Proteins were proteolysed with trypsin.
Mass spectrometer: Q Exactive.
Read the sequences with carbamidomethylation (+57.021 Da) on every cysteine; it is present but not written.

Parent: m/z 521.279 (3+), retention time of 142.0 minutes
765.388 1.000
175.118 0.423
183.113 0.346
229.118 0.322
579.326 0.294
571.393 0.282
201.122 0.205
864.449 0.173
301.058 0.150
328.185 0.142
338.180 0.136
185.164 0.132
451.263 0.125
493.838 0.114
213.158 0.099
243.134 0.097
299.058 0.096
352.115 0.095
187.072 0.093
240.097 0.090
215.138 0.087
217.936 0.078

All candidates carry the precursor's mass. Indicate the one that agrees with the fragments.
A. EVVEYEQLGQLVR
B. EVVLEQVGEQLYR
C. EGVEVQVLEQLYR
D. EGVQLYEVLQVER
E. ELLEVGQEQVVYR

Choice B (EVVLEQVGEQLYR).

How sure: 0.99
Fragment assignments: y6 765.388; y1 175.118; b2 229.118; y4 579.326; a2 201.122; y7 864.449; b3 328.185; y2 338.180; int VL-CO 185.164; y3 451.263; int VL 213.158; int LE 243.134; int GE 187.072; int LE-CO 215.138